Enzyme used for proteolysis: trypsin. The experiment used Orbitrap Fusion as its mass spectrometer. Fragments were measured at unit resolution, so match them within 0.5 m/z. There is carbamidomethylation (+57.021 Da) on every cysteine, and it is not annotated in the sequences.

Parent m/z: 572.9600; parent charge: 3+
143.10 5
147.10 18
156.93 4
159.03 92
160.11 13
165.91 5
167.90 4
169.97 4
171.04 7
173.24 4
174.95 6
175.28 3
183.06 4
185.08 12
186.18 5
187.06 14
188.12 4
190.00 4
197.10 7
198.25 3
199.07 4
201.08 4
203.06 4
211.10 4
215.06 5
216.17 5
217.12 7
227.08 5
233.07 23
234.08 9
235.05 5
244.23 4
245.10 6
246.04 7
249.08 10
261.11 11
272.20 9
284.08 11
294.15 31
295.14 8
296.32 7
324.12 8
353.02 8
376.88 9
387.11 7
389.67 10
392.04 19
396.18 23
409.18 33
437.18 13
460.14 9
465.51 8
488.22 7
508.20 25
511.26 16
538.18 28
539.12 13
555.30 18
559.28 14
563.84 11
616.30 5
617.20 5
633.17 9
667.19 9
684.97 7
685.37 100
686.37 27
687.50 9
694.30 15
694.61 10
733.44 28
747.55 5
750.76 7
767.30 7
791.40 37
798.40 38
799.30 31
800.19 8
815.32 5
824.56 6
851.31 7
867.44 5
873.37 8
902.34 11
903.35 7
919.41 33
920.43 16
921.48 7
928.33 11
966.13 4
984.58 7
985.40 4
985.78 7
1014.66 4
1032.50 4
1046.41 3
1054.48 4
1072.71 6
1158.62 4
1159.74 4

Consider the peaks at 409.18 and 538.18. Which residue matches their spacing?
Observed difference: 129.00. Matching residue: glutamate (E). Residue mass: 129.04.

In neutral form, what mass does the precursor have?
1715.858 Da, obtained as 3 × (m/z − 1.00728).

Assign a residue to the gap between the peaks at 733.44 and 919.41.
A residue mass of 186.08, that of tryptophan (W), matches the observed gap of 185.97.

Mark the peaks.
685.37 (y5); 159.03 (immonium W); 798.40 (y6); 409.18 (y3); 919.41 (b8); 294.15 (y2); 538.18 (y4); 733.44 (b7); 686.37 (y5+i); 147.10 (y1); 920.43 (b8+i); 559.28 (b5); 539.12 (y4+i); 460.14 (b4 or b8(2+)); 984.58 (y7); 1032.50 (b9); 985.40 (y7+i); 1158.62 (y9)

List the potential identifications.
KISMVSSWLFEDFK, 98%